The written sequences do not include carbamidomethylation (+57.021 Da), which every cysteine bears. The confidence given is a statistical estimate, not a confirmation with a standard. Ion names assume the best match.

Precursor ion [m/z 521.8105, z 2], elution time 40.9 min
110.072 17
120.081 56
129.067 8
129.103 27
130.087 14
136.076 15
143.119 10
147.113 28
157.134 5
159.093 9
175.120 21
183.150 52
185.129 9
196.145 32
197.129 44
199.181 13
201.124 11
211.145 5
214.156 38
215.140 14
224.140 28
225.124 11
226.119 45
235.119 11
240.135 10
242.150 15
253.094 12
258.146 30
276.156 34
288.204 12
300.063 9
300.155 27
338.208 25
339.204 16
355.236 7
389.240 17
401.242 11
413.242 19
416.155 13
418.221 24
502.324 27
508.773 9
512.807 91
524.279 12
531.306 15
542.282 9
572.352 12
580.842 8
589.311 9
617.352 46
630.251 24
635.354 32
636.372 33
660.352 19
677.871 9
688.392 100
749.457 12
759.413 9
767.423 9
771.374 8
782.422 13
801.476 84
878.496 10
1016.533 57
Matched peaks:
147.113  y1
276.156  y2
389.240  y3
502.324  y4
617.352  y5
688.392  y6
801.476  y7
401.242  y7(2+)
242.150  b2
355.236  b3
129.103  y1-18
130.087  y1-17
258.146  y2-18
224.140  b2-18
225.124  b2-17
338.208  b3-17
524.279  b5-17
636.372  b6-18
749.457  b7-18
878.496  b8-18
214.156  a2
512.807  prec-18(2+)
157.134  internal LA-28
185.129  internal LA
300.155  internal LAD
413.242  internal LLAD
Putative IDs:
* QLLADLIEK (confidence 99%)
Modifications: none | Chemical formula: C47H83N11O15 | Theoretical neutral mass: 1041.6070 Da | Intensity explained: 52% | Backbone bonds with an ion: 7 of 8 | Observed mass: 1041.606 Da | Order taken from the database: Q1-L2

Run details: Sample origin: Homo sapiens. The peptides result from digestion with trypsin. MS2 fragmentation method: HCD.